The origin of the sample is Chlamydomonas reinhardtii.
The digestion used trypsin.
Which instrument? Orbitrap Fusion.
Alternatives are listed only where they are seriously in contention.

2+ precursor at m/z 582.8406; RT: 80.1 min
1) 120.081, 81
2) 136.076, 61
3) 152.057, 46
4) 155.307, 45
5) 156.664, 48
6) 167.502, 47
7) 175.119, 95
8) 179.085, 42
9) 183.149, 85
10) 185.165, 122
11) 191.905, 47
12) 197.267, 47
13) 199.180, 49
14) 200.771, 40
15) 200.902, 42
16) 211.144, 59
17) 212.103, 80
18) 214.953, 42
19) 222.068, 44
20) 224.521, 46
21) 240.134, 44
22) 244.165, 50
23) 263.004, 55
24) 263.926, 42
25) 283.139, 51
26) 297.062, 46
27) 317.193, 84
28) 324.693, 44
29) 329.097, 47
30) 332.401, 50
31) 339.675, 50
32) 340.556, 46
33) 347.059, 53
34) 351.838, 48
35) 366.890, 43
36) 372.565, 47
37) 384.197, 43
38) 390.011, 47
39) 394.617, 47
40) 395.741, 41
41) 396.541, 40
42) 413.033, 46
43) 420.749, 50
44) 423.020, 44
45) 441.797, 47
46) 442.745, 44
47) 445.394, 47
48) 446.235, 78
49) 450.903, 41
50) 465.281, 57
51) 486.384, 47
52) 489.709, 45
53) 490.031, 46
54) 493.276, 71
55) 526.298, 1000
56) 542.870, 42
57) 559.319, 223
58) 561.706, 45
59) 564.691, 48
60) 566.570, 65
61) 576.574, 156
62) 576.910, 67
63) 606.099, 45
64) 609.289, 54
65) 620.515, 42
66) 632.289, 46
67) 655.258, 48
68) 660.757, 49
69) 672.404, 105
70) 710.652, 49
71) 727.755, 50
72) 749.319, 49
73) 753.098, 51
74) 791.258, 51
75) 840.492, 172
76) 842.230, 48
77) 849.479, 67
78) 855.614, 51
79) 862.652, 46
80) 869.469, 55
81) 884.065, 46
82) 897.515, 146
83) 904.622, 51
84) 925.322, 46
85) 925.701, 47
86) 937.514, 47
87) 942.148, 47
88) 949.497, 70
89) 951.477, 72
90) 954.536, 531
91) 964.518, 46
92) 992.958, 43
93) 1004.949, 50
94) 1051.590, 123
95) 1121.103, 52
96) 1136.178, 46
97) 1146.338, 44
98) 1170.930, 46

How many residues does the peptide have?
Residues: 12.

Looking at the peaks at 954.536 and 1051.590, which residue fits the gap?
A residue mass of 97.053, that of proline (P), matches the observed gap of 97.054.

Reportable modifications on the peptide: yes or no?
None.

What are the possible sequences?
LPGGPALLEAAR, 99%

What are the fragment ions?
175.12 y1+, 183.15 a2+, 211.14 b2+, 212.10 int PGG, 283.14 int GGPA, 317.19 y3+, 420.75 y8++, 446.24 y4+, 465.28 a6+, 493.28 b6+, 526.30 y11++, 559.32 y5+, 672.40 y6+, 840.49 y8+, 897.52 y9+, 937.51 y10-NH3+, 954.54 y10+, 1051.59 y11+

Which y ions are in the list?
y1, y3, y4, y5, y6, y8, y9, y10 and y11.

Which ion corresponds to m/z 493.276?
At m/z 493.276 the ion is b6+, which denotes the first 6 residues (LPGGPA), charge 1+.

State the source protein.
NAD(P)-binding domain-containing protein (CHLRE_02g095133v5, A0A2K3E1Q4), residues 156 to 167.

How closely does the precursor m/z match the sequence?
Theoretical m/z 582.8404; mass error +0.3 ppm.